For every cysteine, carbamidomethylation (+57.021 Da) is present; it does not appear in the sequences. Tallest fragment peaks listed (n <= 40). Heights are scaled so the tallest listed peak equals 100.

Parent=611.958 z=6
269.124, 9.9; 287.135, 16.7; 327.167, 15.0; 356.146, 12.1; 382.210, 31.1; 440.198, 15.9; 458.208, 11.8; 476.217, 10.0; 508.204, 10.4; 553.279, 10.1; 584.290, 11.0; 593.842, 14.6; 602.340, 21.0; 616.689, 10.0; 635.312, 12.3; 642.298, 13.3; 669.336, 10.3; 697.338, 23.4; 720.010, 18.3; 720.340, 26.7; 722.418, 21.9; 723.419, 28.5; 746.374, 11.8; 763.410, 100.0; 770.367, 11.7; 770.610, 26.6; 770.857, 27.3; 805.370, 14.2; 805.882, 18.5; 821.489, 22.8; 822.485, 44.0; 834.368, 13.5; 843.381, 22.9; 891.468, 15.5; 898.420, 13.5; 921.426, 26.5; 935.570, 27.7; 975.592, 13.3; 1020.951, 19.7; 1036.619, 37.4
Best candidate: GSTVMIPSYALHHDPQHWSEPEEFQPERFSK (prob. 90%)
Modified residues: none | Chemical formula: C165H236N44O50S | Share of listed intensity explained: 40% | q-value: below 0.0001 | Organism: Mus musculus | Precursor neutral mass: 3665.704 Da
Identified fragments: 327.167 b_4-H2O, 356.146 internal EPE, 382.210 y_6 2+, 458.208 b_5-H2O, 476.217 b_5, 584.290 y_9 2+, 669.336 internal PSYALH, 697.338 y_11 2+, 720.010 y_17 3+, 720.340 y_17 3+ isotope, 746.374 y_6-NH3, 763.410 y_6, 805.370 y_13 2+, 891.468 y_7, 898.420 y_14 2+

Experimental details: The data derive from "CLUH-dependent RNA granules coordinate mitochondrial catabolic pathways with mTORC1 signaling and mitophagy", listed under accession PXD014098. organism=Mus musculus. Experimental condition: material: primary hepatocytes; genotype: liver-specific Cluh knockout. The proteins had been digested by trypsin. Data were collected with HCD fragmentation on Q Exactive.